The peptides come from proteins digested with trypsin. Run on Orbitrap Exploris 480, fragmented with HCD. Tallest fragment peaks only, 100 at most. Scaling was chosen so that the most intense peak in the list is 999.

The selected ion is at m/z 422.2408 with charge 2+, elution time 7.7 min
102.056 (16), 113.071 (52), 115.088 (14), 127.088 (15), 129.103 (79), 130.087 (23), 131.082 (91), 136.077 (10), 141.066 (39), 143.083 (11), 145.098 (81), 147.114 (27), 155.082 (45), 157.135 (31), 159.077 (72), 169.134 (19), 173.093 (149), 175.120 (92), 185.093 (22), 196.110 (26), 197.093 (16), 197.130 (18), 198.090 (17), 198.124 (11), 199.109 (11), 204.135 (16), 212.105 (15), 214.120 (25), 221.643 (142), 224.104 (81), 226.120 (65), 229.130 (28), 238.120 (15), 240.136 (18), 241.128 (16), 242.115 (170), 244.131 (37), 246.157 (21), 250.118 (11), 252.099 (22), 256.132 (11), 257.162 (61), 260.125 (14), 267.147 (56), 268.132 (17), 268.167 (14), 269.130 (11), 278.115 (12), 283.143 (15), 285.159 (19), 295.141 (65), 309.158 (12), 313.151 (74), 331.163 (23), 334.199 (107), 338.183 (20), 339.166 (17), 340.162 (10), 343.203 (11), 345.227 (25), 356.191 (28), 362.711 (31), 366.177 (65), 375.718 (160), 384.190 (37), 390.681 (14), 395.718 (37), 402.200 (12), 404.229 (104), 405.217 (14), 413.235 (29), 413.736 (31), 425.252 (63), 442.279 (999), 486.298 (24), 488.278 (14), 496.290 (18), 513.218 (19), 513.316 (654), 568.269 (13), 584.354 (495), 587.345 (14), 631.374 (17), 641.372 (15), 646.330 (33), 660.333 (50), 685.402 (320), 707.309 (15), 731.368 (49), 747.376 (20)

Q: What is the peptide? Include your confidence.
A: GTTAAPVAR
Estimated confidence: 0.99

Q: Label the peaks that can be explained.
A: 442.279 y4 | 513.316 y5 | 584.354 y6 | 685.402 y7 | 242.115 b3-18 | 173.093 internal-TA | 221.643 y4^2 | 334.199 y7-18^2 | 175.120 y1 | 131.082 a2 | 145.098 internal-TA-28 | 313.151 b4-18 | 159.077 b2 | 226.120 internal-TAA-18 | 425.252 y4-17 | 257.162 y5^2 | 155.082 internal-TA-18 | 141.066 b2-18 | 384.190 b5-18 | 244.131 internal-TAA | 413.235 parent-18^2 | 229.130 y2-17 | 345.227 y3 | 331.163 b4 | 246.157 y2 | 169.134 internal-PV-28 | 496.290 y5-17 | 240.136 internal-AAP | 197.130 internal-PV | 268.167 internal-APV | 260.125 b3 | 115.088 internal-AA-28 | 402.200 b5 | 343.203 y7^2 | 143.083 internal-AA

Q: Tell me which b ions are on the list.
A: b2, b3, b4 and b5.

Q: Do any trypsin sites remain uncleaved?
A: None were missed.

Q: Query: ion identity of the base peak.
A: m/z 442.279 = y4; the last 4 residues (PVAR), charge 1+.

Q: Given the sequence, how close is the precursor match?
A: theoretical_mz=422.2378; error=+7.1 ppm.